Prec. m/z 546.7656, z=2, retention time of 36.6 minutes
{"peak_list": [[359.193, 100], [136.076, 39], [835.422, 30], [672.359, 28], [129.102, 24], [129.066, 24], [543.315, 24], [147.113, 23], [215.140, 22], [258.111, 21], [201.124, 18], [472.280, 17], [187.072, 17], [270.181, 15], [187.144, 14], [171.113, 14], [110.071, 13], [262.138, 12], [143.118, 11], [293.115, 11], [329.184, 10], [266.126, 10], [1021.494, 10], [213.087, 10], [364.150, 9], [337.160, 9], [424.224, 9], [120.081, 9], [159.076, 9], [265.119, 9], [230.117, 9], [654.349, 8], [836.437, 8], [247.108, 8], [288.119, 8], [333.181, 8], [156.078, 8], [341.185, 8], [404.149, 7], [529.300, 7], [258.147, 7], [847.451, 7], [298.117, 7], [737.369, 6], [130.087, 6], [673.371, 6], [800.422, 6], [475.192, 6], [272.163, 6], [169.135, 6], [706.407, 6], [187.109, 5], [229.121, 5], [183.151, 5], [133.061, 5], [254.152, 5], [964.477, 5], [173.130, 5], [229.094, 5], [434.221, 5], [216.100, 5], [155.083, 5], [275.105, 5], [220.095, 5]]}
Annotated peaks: 147.113 = y1 +K, 262.138 = y2 +D, 359.193 = y3 +P, 472.280 = y4 +L, 543.315 = y5 +A, 272.163 = y5++, 672.359 = y6 +E, 835.422 = y7 +Y, 964.477 = y8 +E, 1021.494 = y9 +G, 129.066 = b2 +AG, 258.111 = b3 +E, 129.102 = y1-H2O, 130.087 = y1-NH3, 341.185 = y3-H2O, 654.349 = y6-H2O, 230.117 = a3, 159.076 = GE-CO internal, 187.072 = GE internal, 213.087 = PD internal, 265.119 = EY-CO internal, 275.105 = EY-H2O internal, 293.115 = EY internal, 364.150 = YEA internal, 136.076 = immonium Y
Best hit: AGEYEALPDK (very strong, 99%)
Precursor mass error: +2.9 ppm | Bond coverage: 9 of 9 | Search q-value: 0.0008 | Protein match: Formimidoyltransferase-cyclodeaminase (ftcd, A0A8M1PIL2) | Position in protein: 143-152 | Order not fixed by the main ion series: none

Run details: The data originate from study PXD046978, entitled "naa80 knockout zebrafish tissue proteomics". This one is from Danio rerio. Sample details: material: gut; genotype: wild type. Digestion was done with trypsin. Fragmentation: HCD; instrument: Orbitrap Exploris 480.